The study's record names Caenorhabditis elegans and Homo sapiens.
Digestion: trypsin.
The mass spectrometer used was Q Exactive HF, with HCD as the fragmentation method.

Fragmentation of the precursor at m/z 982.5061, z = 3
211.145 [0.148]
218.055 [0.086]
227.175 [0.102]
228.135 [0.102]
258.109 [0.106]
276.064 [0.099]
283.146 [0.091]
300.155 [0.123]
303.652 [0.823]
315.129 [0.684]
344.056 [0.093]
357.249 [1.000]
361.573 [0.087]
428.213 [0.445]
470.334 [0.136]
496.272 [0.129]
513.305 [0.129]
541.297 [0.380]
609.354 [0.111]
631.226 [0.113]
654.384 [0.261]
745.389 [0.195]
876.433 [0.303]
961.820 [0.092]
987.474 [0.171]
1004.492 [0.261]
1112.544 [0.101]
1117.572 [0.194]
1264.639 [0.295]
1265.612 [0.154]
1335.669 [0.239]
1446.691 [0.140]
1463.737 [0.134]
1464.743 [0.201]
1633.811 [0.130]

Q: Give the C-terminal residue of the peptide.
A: It is lysine (K).

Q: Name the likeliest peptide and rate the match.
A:
  GEQILLSDNAASLAVQAFLQMC[+57.0215]N[+0.9840]LPIK (0.99)

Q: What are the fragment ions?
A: internal LP = 211.145 | internal IL = 227.175 | internal VQ = 228.135 | internal EQ = 258.109 | internal C[+57.0215]N[+0.9840] = 276.064 | b(3) = 315.129 | y(3) = 357.249 | b(4) = 428.213 | y(4) = 470.334 | a(5) = 513.305 | b(5) = 541.297 | b(6) = 654.384 | y(6) = 745.389 | y(7) = 876.433 | y(8) = 1004.492 | y(9) = 1117.572 | y(10) = 1264.639 | y(11) = 1335.669 | y(12) = 1463.737 | y(12) iso1 = 1464.743